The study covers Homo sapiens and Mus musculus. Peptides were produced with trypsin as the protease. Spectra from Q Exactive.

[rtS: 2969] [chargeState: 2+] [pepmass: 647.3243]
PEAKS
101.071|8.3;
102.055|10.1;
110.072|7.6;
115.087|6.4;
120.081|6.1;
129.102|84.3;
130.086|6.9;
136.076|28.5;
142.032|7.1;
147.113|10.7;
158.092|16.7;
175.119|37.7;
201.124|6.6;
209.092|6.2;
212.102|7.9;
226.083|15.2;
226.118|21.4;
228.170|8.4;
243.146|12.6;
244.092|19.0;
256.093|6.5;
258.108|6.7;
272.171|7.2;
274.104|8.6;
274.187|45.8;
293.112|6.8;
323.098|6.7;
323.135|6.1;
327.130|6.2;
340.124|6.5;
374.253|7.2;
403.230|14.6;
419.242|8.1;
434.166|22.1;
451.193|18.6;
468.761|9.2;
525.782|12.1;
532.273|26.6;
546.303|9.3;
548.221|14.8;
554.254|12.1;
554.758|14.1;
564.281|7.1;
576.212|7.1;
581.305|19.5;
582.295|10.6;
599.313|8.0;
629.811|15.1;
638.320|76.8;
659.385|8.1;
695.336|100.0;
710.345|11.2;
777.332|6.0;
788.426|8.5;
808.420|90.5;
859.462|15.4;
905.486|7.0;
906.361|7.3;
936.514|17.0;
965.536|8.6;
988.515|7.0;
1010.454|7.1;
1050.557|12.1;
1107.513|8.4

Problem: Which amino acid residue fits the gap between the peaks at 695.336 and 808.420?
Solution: gap=113.084; residue=leucine or isoleucine (L/I); residue mass=113.084

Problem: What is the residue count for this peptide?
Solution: 10 amino acid residues.

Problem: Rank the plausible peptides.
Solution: ENNKLYEEVR
Match confidence: very strong
Other candidates: none in contention

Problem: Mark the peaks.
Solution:
102.055 a1
136.076 immonium Y
158.092 y1-NH3
175.119 y1
226.083 b2-H2O
243.146 internal-NK
244.092 b2
274.187 y2
293.112 internal-YE
340.124 b3-H2O
403.230 y3
468.761 y7²⁺
525.782 y8²⁺
532.273 y4
581.305 b5-H2O
599.313 b5
638.320 prec-H2O²⁺
695.336 y5
808.420 y6
936.514 y7
1050.557 y8
Likely also present: AAYEAELGDARK (2+), giving y1 147.113, y3 374.253, y5 546.303, y6 659.385, y7 788.426, y8 859.462